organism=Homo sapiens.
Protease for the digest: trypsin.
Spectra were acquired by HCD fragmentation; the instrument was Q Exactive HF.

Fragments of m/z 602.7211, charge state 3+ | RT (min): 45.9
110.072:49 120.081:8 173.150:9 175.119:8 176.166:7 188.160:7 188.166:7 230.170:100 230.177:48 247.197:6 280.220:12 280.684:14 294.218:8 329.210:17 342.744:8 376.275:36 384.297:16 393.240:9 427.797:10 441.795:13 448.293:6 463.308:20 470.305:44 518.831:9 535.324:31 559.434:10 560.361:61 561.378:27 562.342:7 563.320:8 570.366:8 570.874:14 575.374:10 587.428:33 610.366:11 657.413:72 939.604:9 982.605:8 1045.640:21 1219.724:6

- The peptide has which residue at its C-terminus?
  It is lysine (K).

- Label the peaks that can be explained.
  230.170 -> tag ion | 657.413 -> y(4) | 560.361 -> y(3) | 470.305 -> b(5) 2+ | 376.275 -> y(1) | 587.428 -> b(1) | 463.308 -> y(2) | 329.210 -> y(4) 2+ | 280.684 -> y(3) 2+ | 441.795 -> b(4) 2+ | 610.366 -> y(10) 2+ | 575.374 -> b(7) 2+ | 559.434 -> a(1) | 939.604 -> b(5) | 518.831 -> b(6) 2+ | 294.218 -> b(1) 2+ | 563.320 -> internal-PPTGPL | 342.744 -> b(2) 2+ | 1219.724 -> y(10)

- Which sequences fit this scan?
  [+229.1629]-K[+229.1629]PPTGPLPPSK[+229.1629]
Confidence in the match: confident, 99%
Could also be: none close

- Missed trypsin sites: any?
  Zero missed sites.

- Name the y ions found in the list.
  y1, y2, y3, y4 and y10.

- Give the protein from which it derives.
  Protein PRRC2A (PRRC2A, P48634), residues 1196 to 1206.